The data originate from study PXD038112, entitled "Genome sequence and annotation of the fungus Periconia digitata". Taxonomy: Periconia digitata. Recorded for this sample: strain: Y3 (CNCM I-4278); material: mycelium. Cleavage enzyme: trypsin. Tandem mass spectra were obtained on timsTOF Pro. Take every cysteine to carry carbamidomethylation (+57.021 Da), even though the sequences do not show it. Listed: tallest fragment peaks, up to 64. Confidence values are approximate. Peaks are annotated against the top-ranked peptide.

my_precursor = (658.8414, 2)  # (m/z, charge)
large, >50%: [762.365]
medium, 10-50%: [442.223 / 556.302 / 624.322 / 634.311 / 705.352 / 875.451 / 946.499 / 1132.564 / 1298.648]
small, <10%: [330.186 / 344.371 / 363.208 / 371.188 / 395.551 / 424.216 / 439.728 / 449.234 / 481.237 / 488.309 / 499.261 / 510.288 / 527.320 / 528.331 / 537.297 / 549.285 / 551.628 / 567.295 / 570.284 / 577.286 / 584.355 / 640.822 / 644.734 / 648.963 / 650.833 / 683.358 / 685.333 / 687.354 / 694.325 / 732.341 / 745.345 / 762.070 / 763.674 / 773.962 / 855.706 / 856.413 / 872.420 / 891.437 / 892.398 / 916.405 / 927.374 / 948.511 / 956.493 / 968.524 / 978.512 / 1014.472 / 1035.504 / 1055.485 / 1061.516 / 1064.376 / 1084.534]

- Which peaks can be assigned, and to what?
  m/z 449.234: y4
m/z 577.286: y5
m/z 634.311: y6
m/z 705.352: y7
m/z 762.365: y8
m/z 875.451: y9
m/z 946.499: y10
m/z 1061.516: y11
m/z 1132.564: y12
m/z 371.188: b4
m/z 442.223: b5
m/z 683.358: b8
m/z 687.354: y7-H2O
m/z 745.345: y8-NH3
m/z 424.216: b5-H2O
m/z 537.297: b6-H2O

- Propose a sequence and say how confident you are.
  ALADALGAGQSQSK
Est. probability: 0.99

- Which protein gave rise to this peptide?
  FAD-binding FR-type domain-containing protein (PDIGIT_LOCUS12503, A0A9W4URA4), residues 313 to 326.